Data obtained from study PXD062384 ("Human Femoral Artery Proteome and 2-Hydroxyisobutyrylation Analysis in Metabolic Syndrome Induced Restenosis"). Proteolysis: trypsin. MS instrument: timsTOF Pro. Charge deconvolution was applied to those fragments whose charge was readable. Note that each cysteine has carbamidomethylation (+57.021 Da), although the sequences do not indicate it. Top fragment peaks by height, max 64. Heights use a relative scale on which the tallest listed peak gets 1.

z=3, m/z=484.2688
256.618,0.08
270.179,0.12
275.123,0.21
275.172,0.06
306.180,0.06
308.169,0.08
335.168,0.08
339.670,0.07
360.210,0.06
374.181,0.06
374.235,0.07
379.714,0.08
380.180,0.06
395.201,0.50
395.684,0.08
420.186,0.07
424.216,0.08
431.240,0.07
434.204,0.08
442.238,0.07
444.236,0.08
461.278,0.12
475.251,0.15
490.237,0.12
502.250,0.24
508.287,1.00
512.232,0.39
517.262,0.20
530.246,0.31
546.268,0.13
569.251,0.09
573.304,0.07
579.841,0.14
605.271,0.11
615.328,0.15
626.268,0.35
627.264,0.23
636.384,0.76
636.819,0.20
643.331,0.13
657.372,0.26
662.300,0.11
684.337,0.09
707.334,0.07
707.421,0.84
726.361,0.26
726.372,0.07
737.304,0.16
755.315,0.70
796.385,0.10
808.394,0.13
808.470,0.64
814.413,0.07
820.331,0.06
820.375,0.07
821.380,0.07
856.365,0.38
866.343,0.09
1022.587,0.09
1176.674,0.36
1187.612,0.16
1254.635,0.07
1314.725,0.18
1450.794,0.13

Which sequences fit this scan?
HHGPTITAKLYGR
Confidence: confident, 99%

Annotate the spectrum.
508.287: y4+, 707.421: y6+, 636.384: y5+, 808.470: y7+, 395.201: y3+, 512.232: b5-H2O+, 1176.674: y11+, 530.246: b5+, 657.372: y12++, 502.250: a5+, 275.123: b2+, 579.841: y11-H2O++, 1450.794: p+, 643.331: b6+, 461.278: y8++, 1022.587: y9+, 256.618: b5-H2O++, 726.372: b7-H2O+